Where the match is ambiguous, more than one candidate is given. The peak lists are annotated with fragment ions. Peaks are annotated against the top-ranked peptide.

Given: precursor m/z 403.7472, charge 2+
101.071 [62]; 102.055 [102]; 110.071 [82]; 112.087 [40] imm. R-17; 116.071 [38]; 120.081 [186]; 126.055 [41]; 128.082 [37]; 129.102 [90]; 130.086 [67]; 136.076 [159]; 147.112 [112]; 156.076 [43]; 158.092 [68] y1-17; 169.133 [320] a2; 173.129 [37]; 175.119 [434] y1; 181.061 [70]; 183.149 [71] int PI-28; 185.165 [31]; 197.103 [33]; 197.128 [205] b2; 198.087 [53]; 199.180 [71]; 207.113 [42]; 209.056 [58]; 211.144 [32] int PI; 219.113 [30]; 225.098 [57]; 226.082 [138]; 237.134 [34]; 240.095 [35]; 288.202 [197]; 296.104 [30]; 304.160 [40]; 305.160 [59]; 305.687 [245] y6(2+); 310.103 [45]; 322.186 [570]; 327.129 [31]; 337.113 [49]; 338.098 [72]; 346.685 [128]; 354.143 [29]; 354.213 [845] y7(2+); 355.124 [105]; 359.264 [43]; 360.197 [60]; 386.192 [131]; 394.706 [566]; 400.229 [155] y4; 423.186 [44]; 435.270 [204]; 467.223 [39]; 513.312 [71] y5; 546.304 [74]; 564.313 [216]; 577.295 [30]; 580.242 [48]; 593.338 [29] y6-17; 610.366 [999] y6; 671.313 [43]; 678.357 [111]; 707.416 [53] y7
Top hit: VPPIAGPR - 98%
Backbone bonds with an ion: 5 of 7
Precursor neutral mass: 805.480 Da
Residues whose order the peaks leave open: A5-P7

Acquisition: The sample derives from Marchantia polymorpha. Recorded for this sample: run type: fraction series; material: thallus with rhizoids; pooled conditions: Tak-1, Tak-2, Mpfer-1, Mpmri-1; extract: strong cation exchange fractionation; fraction: SCX fraction 7. Protease used: trypsin. Setup: Q Exactive Plus, HCD.